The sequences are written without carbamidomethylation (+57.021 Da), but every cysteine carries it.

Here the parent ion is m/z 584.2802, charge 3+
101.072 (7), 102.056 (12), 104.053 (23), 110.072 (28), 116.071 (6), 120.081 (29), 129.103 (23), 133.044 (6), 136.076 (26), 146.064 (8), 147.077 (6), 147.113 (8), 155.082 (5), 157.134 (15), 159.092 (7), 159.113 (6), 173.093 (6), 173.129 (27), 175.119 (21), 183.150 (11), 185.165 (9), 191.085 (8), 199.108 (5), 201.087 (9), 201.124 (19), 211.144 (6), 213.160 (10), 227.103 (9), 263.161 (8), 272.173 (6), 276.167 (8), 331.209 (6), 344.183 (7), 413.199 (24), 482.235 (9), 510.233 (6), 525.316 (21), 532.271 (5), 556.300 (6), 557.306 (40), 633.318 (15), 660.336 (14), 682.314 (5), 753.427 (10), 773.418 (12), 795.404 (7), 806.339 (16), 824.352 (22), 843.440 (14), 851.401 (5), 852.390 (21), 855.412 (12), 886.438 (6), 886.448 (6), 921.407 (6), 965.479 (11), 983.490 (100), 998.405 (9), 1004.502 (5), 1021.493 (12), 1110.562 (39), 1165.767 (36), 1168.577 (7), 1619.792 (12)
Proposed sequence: MSVDAHPEMPVPEGVR (probable)
Mods: none; Molecular formula: C74H119N21O24S2; Error: +0.5 ppm; Share of listed intensity explained: 23%; Protein: GPI transamidase component Tta1 (Tb11.01.7400, Q381L0); Protein positions: 285-300; Protein's organism: Trypanosoma brucei
Peak identities:
102.056: immonium E
104.053: immonium M
110.072: immonium H
175.119: y1
191.085: a2
331.209: y3
557.306: y5
753.427: y7
998.405: b9
1110.562: y10
1619.792: y15

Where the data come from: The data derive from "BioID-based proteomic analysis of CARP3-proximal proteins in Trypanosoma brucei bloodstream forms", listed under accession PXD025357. The material is from Trypanosoma brucei. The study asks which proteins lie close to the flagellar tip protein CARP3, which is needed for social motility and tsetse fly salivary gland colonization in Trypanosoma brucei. The sample: material: cells; time: bloodstream form. Cleavage enzyme: trypsin. The experiment used Q Exactive as its mass spectrometer. Note that fragments of known charge are reported as if singly charged.